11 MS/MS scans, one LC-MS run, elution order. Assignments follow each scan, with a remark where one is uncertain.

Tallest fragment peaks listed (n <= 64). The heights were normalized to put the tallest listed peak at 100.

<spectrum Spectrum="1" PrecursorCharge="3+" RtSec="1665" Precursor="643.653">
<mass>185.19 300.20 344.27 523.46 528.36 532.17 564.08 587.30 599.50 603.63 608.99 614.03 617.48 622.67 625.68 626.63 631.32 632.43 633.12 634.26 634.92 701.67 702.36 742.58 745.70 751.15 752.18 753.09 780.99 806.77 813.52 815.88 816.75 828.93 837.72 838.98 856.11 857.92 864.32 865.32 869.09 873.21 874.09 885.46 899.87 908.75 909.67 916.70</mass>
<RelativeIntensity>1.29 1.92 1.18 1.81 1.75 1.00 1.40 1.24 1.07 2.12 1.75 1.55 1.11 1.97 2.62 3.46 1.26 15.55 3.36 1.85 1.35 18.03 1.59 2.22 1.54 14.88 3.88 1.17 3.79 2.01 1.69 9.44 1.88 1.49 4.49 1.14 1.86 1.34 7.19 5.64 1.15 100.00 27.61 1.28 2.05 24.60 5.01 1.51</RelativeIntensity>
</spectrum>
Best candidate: LADEVNELANNVEHHPK
Confidence in the match: highly likely, 90%
Monoisotopic mass: 1927.9388 Da; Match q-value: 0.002; Source protein: Phytanoyl-CoA dioxygenase (Tb09.160.5320, Q38EL9); Protein positions: 104-120
Annotation:
y15²⁺: 873.21
y16²⁺: 908.75
y12²⁺: 701.67
y13²⁺: 751.15
y14²⁺: 815.88

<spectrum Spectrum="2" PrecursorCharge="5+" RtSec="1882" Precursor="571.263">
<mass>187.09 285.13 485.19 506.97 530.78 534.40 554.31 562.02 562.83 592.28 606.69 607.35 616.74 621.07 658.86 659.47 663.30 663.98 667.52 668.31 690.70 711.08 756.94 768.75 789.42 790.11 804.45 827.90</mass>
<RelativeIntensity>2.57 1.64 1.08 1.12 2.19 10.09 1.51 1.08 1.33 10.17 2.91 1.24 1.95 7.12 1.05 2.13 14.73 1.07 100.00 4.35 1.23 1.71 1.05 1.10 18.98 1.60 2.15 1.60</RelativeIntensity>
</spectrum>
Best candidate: SVWDPAQHNPNWSDSYGHDITNRR
Confidence in the match: highly likely, 90%
Monoisotopic mass: 2851.2811 Da; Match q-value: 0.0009; Source protein: Uncharacterized protein (Tb05.1P6.750, Q57ZP8); Protein positions: 16-39
Annotation:
y11²⁺: 667.52
y20³⁺: 789.42
y15³⁺: 606.69
b2: 187.09
y5: 659.47

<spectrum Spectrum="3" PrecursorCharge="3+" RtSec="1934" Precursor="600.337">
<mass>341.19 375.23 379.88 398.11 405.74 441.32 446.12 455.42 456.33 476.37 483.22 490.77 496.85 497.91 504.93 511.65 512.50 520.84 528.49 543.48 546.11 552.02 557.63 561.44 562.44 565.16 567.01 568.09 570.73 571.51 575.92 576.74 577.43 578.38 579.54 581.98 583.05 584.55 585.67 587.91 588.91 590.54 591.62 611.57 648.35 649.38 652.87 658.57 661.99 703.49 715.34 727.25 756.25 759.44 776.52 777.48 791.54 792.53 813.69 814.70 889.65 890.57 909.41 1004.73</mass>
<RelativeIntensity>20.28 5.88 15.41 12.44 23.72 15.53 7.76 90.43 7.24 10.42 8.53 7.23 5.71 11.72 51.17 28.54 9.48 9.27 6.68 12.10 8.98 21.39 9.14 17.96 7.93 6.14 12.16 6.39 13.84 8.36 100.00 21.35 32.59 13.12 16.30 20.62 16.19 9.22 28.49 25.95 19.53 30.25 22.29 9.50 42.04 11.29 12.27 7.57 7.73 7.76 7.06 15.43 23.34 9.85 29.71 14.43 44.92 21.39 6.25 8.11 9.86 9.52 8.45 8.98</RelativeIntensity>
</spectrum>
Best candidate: RGSLFPHNVPLYAVTK
Confidence in the match: highly likely, 90%
Monoisotopic mass: 1797.9890 Da; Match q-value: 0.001; Source protein: Methyltransferase (Tb11.02.2710, Q385R2); Protein positions: 881-896
Annotation:
b8²⁺: 455.42
b9²⁺: 504.93
y7: 791.54
b14²⁺: 776.52
y7 iso1: 792.53
b5: 561.44
b13²⁺: 727.25
y9: 1004.73
b8: 909.41
b5 iso1: 562.44
b6: 658.57

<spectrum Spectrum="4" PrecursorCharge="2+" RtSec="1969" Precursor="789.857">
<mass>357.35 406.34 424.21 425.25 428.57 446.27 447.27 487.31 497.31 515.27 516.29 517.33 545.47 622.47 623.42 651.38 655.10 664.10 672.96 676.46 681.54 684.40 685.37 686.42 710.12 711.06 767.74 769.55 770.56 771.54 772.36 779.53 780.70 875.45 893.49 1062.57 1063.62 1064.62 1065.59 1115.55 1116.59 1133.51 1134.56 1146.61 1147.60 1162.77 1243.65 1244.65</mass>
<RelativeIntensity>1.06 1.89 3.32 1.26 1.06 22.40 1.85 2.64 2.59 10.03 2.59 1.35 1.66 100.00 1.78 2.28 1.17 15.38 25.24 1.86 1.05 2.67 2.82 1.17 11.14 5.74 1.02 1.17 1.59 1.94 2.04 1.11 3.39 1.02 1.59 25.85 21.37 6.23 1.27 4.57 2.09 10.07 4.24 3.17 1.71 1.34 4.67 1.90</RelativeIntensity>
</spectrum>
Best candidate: SFTPPEEDMVPSSR
Confidence in the match: highly likely, 90%
Monoisotopic mass: 1577.7032 Da; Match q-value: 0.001; Source protein: Uncharacterized protein (Tb08.28L1.130, Q57YZ6); Protein positions: 589-602
Annotation:
y11²⁺: 622.47
y12²⁺: 672.96
y4: 446.27
y12-H2O²⁺: 664.10
b10: 1133.51
y11: 1243.65
b10-H2O: 1115.55
b10 iso1: 1134.56
y10: 1146.61
b10-H2O iso1: 1116.59
y11 iso1: 1244.65
y4 iso1: 447.27
y10 iso1: 1147.60

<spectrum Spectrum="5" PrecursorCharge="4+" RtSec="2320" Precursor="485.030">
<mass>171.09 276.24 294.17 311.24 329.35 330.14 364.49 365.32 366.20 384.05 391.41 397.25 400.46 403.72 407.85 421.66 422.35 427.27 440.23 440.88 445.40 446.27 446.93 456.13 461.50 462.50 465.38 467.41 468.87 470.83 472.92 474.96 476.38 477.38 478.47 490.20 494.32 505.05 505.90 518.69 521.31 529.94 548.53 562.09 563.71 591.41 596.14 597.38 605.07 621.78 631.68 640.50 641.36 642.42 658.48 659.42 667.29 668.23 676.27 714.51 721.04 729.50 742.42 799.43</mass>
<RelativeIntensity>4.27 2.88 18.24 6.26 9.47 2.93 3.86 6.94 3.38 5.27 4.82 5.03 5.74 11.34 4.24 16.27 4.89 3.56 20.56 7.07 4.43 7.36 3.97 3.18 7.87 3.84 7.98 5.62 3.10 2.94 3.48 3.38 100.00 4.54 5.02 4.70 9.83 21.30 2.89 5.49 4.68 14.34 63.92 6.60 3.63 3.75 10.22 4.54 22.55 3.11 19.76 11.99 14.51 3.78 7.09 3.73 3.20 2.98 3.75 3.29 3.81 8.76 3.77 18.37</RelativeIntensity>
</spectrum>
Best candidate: KPTYPAALSELRLPQPR
Confidence in the match: almost certain, 99%
Monoisotopic mass: 1936.0894 Da; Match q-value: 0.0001; Source protein: Uncharacterized protein (Tb11.02.2250, Q385V2); Protein positions: 1303-1319
Annotation:
y9²⁺: 548.53
y10²⁺: 605.07
y8²⁺: 505.05
y7²⁺: 440.23
b5²⁺: 294.17
b8²⁺: 421.66
b6-NH3: 641.36
b10²⁺: 529.94
y11²⁺: 640.50
y10³⁺: 403.72
y10-H2O²⁺: 596.14
b7: 729.50
b6: 658.48
b4: 490.20
b6-NH3 iso1: 642.42
b6 iso1: 659.42

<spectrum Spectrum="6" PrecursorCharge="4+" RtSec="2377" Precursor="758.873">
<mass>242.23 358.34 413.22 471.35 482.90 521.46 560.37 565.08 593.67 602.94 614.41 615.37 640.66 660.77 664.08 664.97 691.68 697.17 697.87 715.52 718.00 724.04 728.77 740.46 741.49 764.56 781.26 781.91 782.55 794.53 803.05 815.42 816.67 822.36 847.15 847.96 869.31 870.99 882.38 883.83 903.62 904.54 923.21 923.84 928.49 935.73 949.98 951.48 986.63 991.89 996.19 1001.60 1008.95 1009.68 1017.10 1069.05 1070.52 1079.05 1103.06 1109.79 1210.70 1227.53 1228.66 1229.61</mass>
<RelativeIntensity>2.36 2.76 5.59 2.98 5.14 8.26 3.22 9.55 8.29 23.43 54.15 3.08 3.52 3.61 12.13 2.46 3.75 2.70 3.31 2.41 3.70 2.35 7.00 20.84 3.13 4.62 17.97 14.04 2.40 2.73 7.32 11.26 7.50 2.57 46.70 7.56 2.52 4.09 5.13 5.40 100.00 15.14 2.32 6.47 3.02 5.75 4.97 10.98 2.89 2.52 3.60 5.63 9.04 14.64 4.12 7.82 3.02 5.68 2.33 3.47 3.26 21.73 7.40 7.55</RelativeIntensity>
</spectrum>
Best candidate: NREEPARLPTNPADMIPEGEPDTLNQK
Confidence in the match: highly likely, 90%
Monoisotopic mass: 3031.4669 Da; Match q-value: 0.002; Source protein: Methyltransferase (Tb11.02.2710, Q385R2); Protein positions: 166-192
Annotation:
b16²⁺: 903.62
y11²⁺: 614.41
b15²⁺: 847.15
b16³⁺: 602.94
y11: 1227.53
b20³⁺: 740.46
b14²⁺: 781.26
y7: 815.42
b15³⁺: 565.08
b14³⁺: 521.46
y11 iso1: 1228.66
y9: 1001.60
b13²⁺: 724.04

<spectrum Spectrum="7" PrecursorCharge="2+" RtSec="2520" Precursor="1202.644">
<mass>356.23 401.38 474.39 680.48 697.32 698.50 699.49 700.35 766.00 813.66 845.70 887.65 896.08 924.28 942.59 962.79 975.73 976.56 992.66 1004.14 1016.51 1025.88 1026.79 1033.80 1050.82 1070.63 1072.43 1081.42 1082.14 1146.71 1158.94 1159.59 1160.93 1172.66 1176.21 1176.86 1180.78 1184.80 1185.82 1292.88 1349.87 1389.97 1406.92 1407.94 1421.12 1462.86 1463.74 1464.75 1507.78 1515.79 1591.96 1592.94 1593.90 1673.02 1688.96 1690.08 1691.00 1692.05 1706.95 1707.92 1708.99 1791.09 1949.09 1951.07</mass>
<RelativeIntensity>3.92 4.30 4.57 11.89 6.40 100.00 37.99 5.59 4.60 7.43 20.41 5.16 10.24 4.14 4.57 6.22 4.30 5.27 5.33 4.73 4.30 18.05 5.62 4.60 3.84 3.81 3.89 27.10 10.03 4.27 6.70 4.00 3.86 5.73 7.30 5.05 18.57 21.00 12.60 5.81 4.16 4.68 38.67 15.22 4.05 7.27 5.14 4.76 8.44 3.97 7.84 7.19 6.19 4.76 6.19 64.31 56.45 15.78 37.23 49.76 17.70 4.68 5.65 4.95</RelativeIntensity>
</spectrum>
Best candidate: ILQTGTTPSVGGVNHEDPTVLLR
Confidence in the match: almost certain, 99%
Monoisotopic mass: 2403.2758 Da; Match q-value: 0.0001; Source protein: Uncharacterized protein (Tb11.18.0009, Q386U1); Protein positions: 521-543
Annotation:
y6 or b7-NH3: 698.50
y16: 1690.08
y16 iso1: 1691.00
y13: 1406.92
b17: 1706.95
y16²⁺: 845.70
y20²⁺: 1025.88
y13 iso1: 1407.94
y6-H2O: 680.48
y17²⁺: 896.08
b16: 1591.96
y7: 813.66
b15: 1462.86
b17-H2O: 1688.96
y11: 1292.88
y19: 1949.09
b15 iso1: 1463.74
y10-NH3: 1176.86
y16-NH3: 1673.02
y13-NH3: 1389.97
y17: 1791.09
y8: 942.59
y3: 401.38
y12: 1349.87

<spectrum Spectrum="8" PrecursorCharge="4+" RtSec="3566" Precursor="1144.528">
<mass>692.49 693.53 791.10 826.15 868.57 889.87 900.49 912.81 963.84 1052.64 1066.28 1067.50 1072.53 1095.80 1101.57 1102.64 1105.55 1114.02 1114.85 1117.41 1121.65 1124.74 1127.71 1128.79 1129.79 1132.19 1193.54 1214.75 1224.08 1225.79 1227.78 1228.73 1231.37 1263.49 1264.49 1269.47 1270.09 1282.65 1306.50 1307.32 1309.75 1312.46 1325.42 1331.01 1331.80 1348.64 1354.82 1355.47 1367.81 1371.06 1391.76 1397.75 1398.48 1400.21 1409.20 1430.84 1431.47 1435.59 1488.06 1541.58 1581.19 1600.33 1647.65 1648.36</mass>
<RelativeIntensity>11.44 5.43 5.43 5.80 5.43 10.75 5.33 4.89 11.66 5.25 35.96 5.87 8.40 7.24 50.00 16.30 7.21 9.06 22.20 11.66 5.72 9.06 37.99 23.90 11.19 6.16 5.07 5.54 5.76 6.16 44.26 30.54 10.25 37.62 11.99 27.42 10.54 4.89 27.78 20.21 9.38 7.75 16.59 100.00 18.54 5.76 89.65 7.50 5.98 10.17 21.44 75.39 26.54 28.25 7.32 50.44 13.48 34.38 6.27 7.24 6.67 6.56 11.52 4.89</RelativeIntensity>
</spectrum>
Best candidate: TGQVEAGQC[+57.0215]TLHPDIVAWSAYC[+57.0215]PSC[+57.0215]SWRPNM[+15.9949]VPIAEEVSR
Confidence in the match: highly likely, 90%
Monoisotopic mass: 4574.0876 Da; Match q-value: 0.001; Source protein: Treble clef zinc finger domain-containing protein (Tb10.61.3110, Q388L7); Protein positions: 190-229
Annotation:
y34³⁺: 1331.01
y36³⁺: 1397.75
y20²⁺: 1227.78
y21²⁺: 1263.49
y27³⁺ or y18²⁺: 1066.28
y24²⁺: 1435.59
y28²⁺: 1647.65
b17²⁺: 889.87
y8: 900.49
b20-H2O²⁺: 1052.64
b12: 1282.65

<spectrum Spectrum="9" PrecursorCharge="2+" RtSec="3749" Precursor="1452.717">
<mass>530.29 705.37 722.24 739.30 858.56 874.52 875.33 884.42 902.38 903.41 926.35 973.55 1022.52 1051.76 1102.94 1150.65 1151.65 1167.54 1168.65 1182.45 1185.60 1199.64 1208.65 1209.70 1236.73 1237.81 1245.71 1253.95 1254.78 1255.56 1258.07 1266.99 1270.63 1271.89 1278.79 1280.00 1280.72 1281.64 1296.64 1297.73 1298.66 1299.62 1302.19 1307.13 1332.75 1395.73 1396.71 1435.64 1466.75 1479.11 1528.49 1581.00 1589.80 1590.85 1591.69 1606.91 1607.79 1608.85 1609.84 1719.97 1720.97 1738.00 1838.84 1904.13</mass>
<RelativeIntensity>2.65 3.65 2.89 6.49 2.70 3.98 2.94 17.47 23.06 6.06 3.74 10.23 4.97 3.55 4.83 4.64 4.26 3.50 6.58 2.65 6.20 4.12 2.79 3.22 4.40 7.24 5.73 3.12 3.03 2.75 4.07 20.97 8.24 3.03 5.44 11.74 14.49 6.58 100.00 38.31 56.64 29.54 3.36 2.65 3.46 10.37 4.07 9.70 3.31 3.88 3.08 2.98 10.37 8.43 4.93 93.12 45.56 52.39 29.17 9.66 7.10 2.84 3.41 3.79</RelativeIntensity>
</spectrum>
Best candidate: WWHTQYPWLPNVPPEAAQIDEAQK
Confidence in the match: highly likely, 90%
Monoisotopic mass: 2903.4031 Da; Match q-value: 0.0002; Source protein: Uncharacterized protein (Tb11.01.2340, Q383M2); Protein positions: 76-99
Annotation:
y12: 1296.64
y15: 1606.91
b9: 1298.66
b12: 1608.85
y15 iso1: 1607.79
y12 iso1: 1297.73
b9 iso1: 1299.62
b12 iso1: 1609.84
b6 or y8: 902.38
y22²⁺: 1266.99
b6-H2O: 884.42
b9-H2O: 1280.72
b10 or y13: 1395.73
y15-NH3: 1589.80
y9: 973.55
y16: 1719.97
a9: 1270.63
y16 iso1: 1720.97
b8-NH3: 1168.65
b5: 739.30
b8: 1185.60
y12-H2O: 1278.79
y11: 1199.64
a6: 874.52
b8-H2O: 1167.54
b5-NH3: 722.24

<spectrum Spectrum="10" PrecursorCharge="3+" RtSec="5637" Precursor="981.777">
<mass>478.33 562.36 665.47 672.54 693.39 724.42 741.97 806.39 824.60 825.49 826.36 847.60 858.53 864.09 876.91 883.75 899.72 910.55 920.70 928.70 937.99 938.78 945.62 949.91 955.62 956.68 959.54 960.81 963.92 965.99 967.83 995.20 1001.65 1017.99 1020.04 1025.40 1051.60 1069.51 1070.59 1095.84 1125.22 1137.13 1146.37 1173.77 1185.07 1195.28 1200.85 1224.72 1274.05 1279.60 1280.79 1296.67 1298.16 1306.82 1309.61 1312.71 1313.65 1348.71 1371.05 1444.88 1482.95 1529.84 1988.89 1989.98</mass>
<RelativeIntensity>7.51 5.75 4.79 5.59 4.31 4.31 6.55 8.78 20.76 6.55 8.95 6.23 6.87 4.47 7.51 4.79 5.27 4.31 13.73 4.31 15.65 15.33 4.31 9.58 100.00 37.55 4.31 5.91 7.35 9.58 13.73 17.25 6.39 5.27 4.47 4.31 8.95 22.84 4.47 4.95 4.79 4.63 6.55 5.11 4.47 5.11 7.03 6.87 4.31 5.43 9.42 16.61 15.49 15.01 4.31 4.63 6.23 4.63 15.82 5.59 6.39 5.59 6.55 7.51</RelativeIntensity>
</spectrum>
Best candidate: MAFEWC[+57.0215]LMNIWNM[+15.9949]NMPGELNIGAGK
Confidence in the match: about even, 55%
Other contenders: MAFEWC[+57.0215]LMNIWNMNM[+15.9949]PGELNIGAGK (less likely, 35%)
Same sequence; the site is what is uncertain.
Source protein: RESC1/2 CYTH-like domain-containing protein (28H13.250, Q586X1); Protein positions: 223-247
Annotation for the first candidate:
y10: 955.62
y10 iso1: 956.68
b8: 1069.51
y15²⁺: 824.60
b15²⁺: 995.20
b10: 1296.67
b23²⁺ or y23²⁺: 1371.05
y17²⁺: 937.99
b21²⁺: 1306.82
b14-H2O²⁺: 920.70
y10²⁺: 478.33
b15 iso1: 1989.98
y12: 1200.85
y9: 858.53
b15: 1988.89
y7: 672.54
b10-NH3: 1279.60
b8 iso1: 1070.59

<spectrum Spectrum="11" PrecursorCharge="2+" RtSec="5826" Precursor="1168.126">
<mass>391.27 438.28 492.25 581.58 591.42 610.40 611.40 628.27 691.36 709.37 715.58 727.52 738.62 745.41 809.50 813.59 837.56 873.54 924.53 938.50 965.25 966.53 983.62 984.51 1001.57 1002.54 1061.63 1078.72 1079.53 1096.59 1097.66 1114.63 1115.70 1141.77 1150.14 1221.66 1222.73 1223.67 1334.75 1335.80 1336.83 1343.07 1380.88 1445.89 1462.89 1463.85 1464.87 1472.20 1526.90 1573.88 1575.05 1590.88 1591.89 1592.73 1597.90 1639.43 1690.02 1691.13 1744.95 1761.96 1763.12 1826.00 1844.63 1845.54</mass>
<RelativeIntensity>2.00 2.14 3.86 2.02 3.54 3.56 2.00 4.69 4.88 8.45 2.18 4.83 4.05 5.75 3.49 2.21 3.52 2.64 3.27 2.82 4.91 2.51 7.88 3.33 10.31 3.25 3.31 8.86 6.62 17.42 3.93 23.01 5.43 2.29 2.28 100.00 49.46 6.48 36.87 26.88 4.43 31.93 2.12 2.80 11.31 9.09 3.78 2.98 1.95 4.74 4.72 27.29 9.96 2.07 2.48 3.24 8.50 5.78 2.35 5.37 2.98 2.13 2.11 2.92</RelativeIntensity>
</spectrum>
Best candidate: TASLTTAVQQLPWEAFVTLMK
Confidence in the match: almost certain, 99%
Monoisotopic mass: 2334.2294 Da; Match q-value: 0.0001; Source protein: Uncharacterized protein (Tb11.18.0009, Q386U1); Protein positions: 265-285
Annotation:
y10: 1221.66
y10 iso1: 1222.73
y11: 1334.75
y13: 1590.88
y11 iso1: 1335.80
b11: 1114.63
b11-H2O: 1096.59
y12: 1462.89
b10: 1001.57
y13 iso1: 1591.89
y12 iso1: 1463.85
y14: 1690.02
b10-H2O: 983.62
y14 iso1: 1691.13
b8: 745.41
b11 iso1: 1115.70
b8-H2O: 727.52
y13-NH3: 1573.88
y13-NH3 iso1: 1575.05
b7-H2O: 628.27
y4: 492.25
y5: 591.42
y7: 809.50
b10 iso1: 1002.54
y8: 938.50
b9: 873.54
b15: 1597.90
b16: 1744.95
b17-H2O: 1826.00
b13-NH3: 1380.88
y3: 391.27
b14: 1526.90

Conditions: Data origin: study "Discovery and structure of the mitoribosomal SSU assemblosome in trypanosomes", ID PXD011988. Sample organism: Trypanosoma brucei brucei TREU927. Sample details: strain: TREU927; material: affinity-purified mitoribosomal small subunit assembly intermediate. The protein sample was treated with trypsin for digestion. The peptides were measured on LTQ Orbitrap Elite. MS2 resolution: low (0.5 m/z tolerance).